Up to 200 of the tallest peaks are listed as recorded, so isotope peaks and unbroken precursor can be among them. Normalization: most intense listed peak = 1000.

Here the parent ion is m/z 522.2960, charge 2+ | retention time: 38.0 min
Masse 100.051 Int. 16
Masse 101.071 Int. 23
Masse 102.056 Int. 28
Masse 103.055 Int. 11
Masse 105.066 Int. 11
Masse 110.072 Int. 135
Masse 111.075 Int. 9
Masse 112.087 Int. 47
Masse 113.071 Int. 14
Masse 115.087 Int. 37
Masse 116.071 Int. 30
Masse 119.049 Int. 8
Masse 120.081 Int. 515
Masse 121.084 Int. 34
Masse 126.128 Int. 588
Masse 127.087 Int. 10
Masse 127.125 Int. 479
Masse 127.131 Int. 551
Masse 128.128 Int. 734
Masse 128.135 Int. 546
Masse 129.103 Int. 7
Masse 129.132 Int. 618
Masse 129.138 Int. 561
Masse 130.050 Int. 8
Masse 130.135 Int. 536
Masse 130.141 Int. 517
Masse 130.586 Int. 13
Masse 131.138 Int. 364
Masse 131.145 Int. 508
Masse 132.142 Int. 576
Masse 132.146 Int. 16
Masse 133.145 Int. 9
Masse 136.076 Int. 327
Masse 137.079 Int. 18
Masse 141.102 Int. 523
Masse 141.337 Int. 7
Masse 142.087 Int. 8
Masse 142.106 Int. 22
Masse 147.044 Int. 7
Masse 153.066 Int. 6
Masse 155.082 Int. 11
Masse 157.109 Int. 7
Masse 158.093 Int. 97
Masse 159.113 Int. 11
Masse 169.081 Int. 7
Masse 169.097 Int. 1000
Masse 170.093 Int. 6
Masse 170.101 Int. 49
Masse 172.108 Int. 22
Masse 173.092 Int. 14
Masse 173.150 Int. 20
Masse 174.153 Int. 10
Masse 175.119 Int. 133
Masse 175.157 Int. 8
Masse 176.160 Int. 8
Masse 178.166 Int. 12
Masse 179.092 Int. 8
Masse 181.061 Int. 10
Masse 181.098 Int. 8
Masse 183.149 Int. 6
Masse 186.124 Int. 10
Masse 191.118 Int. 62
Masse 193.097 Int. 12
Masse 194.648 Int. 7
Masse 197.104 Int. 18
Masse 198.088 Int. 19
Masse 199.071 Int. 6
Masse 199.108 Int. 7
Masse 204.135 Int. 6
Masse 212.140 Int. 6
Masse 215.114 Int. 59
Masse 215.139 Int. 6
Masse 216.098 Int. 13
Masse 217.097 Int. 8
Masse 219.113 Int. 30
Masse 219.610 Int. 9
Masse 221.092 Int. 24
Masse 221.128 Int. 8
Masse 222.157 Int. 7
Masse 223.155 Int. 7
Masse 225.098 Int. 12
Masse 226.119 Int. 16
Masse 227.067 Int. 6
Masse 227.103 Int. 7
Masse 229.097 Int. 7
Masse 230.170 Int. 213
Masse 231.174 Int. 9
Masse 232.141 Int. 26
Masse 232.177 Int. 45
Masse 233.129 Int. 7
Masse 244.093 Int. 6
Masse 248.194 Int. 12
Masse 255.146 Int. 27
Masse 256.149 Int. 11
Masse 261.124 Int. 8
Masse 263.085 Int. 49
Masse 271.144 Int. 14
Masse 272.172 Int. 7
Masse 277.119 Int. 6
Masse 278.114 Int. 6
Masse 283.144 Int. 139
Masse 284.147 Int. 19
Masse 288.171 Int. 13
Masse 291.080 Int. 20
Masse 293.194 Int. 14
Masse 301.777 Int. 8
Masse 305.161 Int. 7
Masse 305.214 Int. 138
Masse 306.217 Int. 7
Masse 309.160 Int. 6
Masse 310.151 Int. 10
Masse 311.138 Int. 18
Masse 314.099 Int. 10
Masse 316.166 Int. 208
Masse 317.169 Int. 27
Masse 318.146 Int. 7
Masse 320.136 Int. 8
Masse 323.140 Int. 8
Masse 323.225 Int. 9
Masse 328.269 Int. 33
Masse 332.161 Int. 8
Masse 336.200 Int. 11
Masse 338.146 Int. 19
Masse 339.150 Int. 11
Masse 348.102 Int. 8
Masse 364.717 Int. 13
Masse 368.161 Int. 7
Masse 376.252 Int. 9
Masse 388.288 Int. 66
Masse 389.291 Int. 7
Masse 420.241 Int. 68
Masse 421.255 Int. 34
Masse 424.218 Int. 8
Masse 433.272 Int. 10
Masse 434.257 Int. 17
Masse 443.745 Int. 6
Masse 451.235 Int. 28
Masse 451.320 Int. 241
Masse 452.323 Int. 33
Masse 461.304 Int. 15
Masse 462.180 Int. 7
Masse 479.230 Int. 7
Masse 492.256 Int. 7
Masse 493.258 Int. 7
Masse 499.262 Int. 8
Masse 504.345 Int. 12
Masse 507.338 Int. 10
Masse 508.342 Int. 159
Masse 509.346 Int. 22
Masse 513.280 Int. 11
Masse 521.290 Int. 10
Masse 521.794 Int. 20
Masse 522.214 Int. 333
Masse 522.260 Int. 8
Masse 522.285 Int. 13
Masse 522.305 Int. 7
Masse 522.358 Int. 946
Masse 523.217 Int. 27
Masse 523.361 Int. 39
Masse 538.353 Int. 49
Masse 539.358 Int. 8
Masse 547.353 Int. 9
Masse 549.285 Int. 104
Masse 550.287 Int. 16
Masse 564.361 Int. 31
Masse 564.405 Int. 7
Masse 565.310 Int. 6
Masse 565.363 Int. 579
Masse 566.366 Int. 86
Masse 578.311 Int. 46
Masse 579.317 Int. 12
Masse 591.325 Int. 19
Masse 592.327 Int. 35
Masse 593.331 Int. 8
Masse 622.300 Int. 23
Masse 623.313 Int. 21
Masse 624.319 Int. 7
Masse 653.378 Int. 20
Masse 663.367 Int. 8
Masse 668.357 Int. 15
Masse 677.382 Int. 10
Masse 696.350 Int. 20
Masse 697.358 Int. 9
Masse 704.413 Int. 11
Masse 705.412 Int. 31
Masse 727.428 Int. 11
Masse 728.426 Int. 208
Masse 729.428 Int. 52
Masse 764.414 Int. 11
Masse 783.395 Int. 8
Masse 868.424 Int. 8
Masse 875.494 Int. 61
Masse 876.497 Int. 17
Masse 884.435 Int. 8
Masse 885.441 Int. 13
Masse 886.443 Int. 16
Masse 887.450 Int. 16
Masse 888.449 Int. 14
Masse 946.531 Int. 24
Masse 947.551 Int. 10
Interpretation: PAFYGGK[TMTpro] (confident, 99%)
Modifications: a TMTpro tag on K7 | Elemental formula: C44[13C]7H75N9[15N]2O12 | Theoretical neutral mass: 1042.5772 Da | Mass error: +0.2 ppm | Intensity explained: 74% | Backbone bonds with an ion: 6 of 6 | Protein match: V-type proton ATPase catalytic subunit A (VHA-A, O23654) | Organism: Arabidopsis thaliana | Residues the ladder does not order: none
Assigned peaks: {"120.08": "Imm-F", "121.08": "Imm-F 13C", "126.13": "tag reporter", "127.13": "tag reporter", "127.13": "tag reporter", "128.13": "tag reporter", "128.14": "tag reporter", "129.13": "tag reporter", "129.14": "tag reporter", "130.14": "tag reporter", "130.14": "tag reporter", "131.14": "tag reporter", "131.15": "tag reporter", "132.14": "tag reporter", "132.15": "tag reporter", "133.15": "tag reporter", "136.08": "Imm-Y", "137.08": "Imm-Y 13C", "141.10": "a2", "142.11": "a2 13C", "169.10": "b2", "170.10": "b2 13C", "191.12": "int AF-CO", "193.10": "int YG-CO", "219.11": "int AF", "221.09": "int YG", "278.11": "int YGG", "283.14": "int FY-CO", "284.15": "int FY-CO 13C", "288.17": "a3", "305.21": "tag ion", "306.22": "tag ion 13C", "311.14": "int FY", "316.17": "b3", "317.17": "b3 13C", "364.72": "y4++", "368.16": "int FYG", "451.24": "a4", "451.32": "y1", "452.32": "y1 13C", "479.23": "b4", "508.34": "y2", "509.35": "y2 13C", "547.35": "y3-H2O", "565.36": "y3", "566.37": "y3 13C", "728.43": "y4", "729.43": "y4 13C", "875.49": "y5", "876.50": "y5 13C", "946.53": "y6"}

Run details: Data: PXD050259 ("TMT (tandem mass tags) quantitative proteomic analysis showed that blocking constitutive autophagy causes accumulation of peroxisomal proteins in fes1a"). The sample derives from Arabidopsis thaliana. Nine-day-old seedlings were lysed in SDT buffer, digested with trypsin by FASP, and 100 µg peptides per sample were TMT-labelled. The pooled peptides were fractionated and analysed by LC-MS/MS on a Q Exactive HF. Sample conditions: material: seedlings; medium: MS solid medium. Cleavage enzyme: trypsin. Instrument = Q Exactive HF; fragmentation = HCD.